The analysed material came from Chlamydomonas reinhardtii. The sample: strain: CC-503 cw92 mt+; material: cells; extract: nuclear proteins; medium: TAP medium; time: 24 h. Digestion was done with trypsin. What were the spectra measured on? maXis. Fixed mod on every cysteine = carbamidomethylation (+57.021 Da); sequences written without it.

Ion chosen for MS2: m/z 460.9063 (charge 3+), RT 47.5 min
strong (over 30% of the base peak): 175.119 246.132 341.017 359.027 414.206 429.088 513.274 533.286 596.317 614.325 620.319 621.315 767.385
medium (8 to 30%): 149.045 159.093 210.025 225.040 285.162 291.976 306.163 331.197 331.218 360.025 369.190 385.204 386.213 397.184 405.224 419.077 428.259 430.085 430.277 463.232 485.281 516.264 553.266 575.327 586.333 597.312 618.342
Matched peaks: 175.119 (y1); 285.162 (b3); 306.163 (y2); 386.213 (a4); 397.184 (b4-NH3); 405.224 (y3); 414.206 (b4); 485.281 (a5); 513.274 (b5); 516.264 (y4-NH3); 533.286 (y4); 586.333 (a6); 596.317 (b6-H2O); 614.325 (b6); 620.319 (y5); 767.385 (y6)
Candidate peptides: {"RAGEVTFSQVMR": "99%"}
Molecular formula: C58H97N19O18S
Precursor error: -0.6 ppm
Backbone bonds with an ion: 9 of 11
Species: Chlamydomonas reinhardtii